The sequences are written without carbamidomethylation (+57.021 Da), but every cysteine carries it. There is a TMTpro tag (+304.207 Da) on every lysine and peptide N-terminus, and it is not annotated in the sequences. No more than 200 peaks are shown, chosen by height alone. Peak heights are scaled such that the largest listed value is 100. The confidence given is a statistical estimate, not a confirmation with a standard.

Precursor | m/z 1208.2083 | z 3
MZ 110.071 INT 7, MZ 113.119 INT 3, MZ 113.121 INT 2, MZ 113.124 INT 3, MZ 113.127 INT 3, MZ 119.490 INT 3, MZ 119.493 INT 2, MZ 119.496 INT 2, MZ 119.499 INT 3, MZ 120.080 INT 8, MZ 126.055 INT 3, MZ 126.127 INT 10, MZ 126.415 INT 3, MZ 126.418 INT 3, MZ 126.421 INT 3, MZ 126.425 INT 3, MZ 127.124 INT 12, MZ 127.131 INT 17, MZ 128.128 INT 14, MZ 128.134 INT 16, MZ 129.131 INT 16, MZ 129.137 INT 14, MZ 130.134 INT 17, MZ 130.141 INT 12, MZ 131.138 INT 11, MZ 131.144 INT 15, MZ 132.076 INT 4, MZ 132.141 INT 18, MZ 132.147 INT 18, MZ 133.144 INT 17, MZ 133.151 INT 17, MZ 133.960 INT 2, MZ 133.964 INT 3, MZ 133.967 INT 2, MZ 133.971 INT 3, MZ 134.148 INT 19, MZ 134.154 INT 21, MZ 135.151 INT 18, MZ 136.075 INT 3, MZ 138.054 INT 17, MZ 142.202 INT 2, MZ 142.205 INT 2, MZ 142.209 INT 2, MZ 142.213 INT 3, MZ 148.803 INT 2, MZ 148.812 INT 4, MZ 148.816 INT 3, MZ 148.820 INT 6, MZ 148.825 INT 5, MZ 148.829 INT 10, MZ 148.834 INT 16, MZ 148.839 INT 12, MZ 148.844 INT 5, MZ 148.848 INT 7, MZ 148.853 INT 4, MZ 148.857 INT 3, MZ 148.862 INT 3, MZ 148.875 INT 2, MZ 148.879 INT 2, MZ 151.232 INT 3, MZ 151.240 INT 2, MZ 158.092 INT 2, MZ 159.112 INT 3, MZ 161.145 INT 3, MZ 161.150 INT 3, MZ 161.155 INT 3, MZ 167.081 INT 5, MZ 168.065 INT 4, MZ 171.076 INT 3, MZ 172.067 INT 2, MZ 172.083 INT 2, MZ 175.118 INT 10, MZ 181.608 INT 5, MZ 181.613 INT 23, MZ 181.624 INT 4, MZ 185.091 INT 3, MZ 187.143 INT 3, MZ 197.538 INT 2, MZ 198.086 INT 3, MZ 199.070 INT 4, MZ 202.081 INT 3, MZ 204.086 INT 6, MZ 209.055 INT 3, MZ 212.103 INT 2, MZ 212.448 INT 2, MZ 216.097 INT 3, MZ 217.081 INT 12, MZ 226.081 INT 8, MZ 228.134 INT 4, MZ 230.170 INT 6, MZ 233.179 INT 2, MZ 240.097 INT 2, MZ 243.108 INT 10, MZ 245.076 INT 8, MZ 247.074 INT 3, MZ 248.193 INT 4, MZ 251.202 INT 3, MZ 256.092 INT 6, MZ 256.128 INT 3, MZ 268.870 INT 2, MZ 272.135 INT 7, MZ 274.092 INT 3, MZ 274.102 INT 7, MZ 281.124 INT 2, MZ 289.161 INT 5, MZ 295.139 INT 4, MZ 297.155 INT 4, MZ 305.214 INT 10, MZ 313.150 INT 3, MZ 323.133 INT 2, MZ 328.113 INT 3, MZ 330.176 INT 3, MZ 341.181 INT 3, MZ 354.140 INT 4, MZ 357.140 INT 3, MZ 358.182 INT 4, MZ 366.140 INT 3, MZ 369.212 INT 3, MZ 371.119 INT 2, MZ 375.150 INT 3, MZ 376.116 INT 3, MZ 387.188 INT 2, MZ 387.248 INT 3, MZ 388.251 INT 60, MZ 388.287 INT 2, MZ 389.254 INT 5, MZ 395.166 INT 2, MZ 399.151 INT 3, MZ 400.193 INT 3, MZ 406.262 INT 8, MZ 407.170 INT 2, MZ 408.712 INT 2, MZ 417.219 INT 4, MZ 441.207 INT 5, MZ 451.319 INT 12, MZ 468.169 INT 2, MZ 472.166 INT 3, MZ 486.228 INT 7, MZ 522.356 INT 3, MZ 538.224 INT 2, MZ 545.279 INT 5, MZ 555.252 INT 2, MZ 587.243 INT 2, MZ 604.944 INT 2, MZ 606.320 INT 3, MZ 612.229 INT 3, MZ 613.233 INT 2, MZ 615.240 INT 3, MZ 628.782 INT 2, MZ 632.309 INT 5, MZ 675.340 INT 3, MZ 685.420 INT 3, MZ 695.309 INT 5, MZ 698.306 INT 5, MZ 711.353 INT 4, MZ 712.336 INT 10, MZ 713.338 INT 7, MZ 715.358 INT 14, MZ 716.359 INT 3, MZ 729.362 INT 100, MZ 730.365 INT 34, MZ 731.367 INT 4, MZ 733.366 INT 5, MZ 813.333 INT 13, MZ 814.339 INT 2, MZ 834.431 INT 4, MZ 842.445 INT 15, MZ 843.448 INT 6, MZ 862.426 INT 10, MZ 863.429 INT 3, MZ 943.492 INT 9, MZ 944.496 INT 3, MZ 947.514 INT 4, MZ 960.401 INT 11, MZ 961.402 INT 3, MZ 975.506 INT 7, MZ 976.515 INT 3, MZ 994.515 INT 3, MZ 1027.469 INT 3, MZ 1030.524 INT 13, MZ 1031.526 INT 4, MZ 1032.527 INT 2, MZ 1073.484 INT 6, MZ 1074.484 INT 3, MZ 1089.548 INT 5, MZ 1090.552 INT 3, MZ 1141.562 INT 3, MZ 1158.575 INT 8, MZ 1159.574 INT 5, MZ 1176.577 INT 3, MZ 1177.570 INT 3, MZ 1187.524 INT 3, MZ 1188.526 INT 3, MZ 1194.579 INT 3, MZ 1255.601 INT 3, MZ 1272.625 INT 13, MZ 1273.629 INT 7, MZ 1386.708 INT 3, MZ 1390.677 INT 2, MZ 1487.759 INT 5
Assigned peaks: immonium F 120.08, reporter ion 126.13, reporter ion 127.12, reporter ion 127.13, reporter ion 128.13, reporter ion 128.13, reporter ion 129.13, reporter ion 129.14, reporter ion 130.13, reporter ion 130.14, reporter ion 131.14, reporter ion 131.14, reporter ion 132.14, reporter ion 132.15, reporter ion 133.14, reporter ion 133.15, reporter ion 134.15, reporter ion 134.15, reporter ion 135.15, y1-NH3 158.09, int PS-H2O 167.08, y1 175.12, int PS 185.09, int QS-H2O 198.09, int DT-H2O 199.07, int NS 202.08, int QS 216.10, int DT 217.08, int LN 228.13, int NQ 243.11, int DE 245.08, int MD 247.07, int DTG-H2O 256.09, y2-NH3 272.14, int DTG 274.10, y2 289.16, int PSQ-H2O 295.14, whole tag 305.21, int PSQ 313.15, int PDD 328.11, int TGDT 375.15, int DEM 376.12, int GDTI 387.19, y3-NH3 400.19, y3 417.22, int PSQQ 441.21, b1 486.23, y4 545.28, int PSQQN 555.25, y5 632.31, b3 698.31, y6-H2O 711.35, y6-NH3 712.34, y6-NH3 M+1 713.34, b4-H3PO4 715.36, b4-H3PO4 M+1 716.36, y6 729.36, y6 M+1 730.37, y6 M+2 731.37, b4 813.33, b4 M+1 814.34, y7 842.45, y7 M+1 843.45, b5-H3PO4 862.43, b5-H3PO4 M+1 863.43, y8 943.49, y8 M+1 944.50, b5 960.40, b5 M+1 961.40, b6-H3PO4 975.51, b6-H3PO4 M+1 976.52, y9 1030.52, y9 M+1 1031.53, y9 M+2 1032.53, b6 1073.48, b6 M+1 1074.48, b7-H3PO4 1089.55, b7-H3PO4 M+1 1090.55, y10-NH3 1141.56, y10 1158.58, y10 M+1 1159.57, b8-H3PO4 1176.58, b7 1187.52, b7 M+1 1188.53, y11-NH3 1255.60, y11 1272.63, y11 M+1 1273.63, b10-H3PO4 1390.68
Peptide matches:
1. T[+79.9663]PDDFLNSVDEMDTGDTINQSTLPSQQNR, probability 0.99
Modified residues: phosphorylation on T1; Monoisotopic mass: 3621.6103 Da; Intensity explained: 62%; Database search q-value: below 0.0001; Neutral mass: 3621.603 Da

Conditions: Sample: Homo sapiens. The sample: strain: RPE1; material: cells; tmt mix: wild type and Cdh1 mutant, barasertib and untreated. For digestion, trypsin was used. MS instrument: Orbitrap Eclipse | fragmentation: HCD.